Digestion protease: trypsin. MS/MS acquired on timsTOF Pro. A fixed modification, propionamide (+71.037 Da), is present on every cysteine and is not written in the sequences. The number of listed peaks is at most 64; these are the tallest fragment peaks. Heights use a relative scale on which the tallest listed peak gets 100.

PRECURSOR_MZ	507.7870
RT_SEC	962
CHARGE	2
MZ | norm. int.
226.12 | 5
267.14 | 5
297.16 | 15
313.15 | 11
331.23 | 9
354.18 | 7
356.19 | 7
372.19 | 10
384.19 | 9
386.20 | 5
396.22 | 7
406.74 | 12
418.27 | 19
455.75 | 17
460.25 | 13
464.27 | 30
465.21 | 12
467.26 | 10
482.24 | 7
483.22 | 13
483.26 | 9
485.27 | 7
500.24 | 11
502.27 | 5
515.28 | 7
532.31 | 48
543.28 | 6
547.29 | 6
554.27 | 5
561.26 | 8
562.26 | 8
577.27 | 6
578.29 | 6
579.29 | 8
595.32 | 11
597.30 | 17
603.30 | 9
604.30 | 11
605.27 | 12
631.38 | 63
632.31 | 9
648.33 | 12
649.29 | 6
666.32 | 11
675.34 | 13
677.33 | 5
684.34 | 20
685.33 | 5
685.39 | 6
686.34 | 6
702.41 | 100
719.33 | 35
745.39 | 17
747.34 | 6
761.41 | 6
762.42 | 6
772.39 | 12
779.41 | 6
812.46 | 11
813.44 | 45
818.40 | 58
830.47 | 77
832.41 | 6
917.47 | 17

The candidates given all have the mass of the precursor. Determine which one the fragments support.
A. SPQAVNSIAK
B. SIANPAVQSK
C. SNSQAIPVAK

Candidate A: SPQAVNSIAK.

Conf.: very high
Labelled peaks: int(PQA) at 297.16, b3 at 313.15, y3 at 331.23, a4 at 356.19, int(AVNS) at 372.19, b4 at 384.19, int(NSIA) at 386.20, int(PQAV) at 396.22, y8-H2O++ at 406.74, y4 at 418.27, y9-NH3++ at 455.75, y9++ at 464.27, b5 at 483.26, y5-NH3 at 515.28, y5 at 532.31, b6-H2O at 579.29, b6 at 597.30, y6 at 631.38, b7-H2O at 666.32, y7-NH3 at 685.39, y7 at 702.41, b8-H2O at 779.41, y8-H2O at 812.46, y8-NH3 at 813.44, y8 at 830.47